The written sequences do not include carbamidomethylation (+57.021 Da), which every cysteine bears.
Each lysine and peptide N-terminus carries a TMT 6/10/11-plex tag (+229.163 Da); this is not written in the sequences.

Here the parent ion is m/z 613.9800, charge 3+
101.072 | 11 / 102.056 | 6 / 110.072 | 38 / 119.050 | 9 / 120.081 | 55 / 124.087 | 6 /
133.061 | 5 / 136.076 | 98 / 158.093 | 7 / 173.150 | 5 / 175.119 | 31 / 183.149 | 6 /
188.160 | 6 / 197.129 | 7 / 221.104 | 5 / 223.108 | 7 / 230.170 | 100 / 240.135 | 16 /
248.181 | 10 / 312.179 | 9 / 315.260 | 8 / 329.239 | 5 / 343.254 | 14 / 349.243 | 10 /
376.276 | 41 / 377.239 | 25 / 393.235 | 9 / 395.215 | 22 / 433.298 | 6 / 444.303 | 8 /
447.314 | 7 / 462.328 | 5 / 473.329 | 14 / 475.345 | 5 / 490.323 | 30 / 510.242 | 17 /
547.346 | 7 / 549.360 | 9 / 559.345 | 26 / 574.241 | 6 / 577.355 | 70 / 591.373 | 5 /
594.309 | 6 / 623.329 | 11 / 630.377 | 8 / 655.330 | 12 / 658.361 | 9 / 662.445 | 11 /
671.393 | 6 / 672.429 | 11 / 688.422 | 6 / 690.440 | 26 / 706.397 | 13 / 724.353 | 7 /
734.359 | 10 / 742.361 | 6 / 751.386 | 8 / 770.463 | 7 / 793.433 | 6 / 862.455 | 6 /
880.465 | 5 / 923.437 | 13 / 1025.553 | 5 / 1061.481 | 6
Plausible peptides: {"FLSLYGDQLDM(ox)HR": "99%"}
PTMs: oxidation on M11; Chemical formula: C79[13C]4H127N20[15N]O24S; Calculated mass: 1838.9188 Da; Error: -0.3 ppm; Intensity explained: 67%; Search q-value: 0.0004; Source protein: Isochorismatase domain-containing protein 1 (Isoc1, Q91V64); Taxon: Mus musculus; Precursor neutral mass: 1838.918 Da
Fragment annotation: immonium Q = 101.072; immonium H = 110.072; immonium F = 120.081; immonium Y = 136.076; y1-NH3+ = 158.093; y1+ = 175.119; whole tag = 230.170; y2+ = 312.179; a1+ = 349.243; b1+ = 377.239; y3-CH4SO+ = 395.215; a2+ = 462.328; b2+ = 490.323; y4-CH4SO+ = 510.242; a3+ = 549.360; b3-H2O+ = 559.345; y4+ = 574.241; b3+ = 577.355; y5-CH4SO+ = 623.329; a4+ = 662.445; b4-H2O+ = 672.429; b4+ = 690.440; y6-CH4SO+ = 751.386; y8-CH4SO+ = 923.437; b7+ = 1025.553

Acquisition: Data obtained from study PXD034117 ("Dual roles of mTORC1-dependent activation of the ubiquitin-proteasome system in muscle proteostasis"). The material is from Mus musculus. Conditions of this sample: material: skeletal muscle. Peptides were produced with trypsin as the protease. Recorded on Q Exactive HF.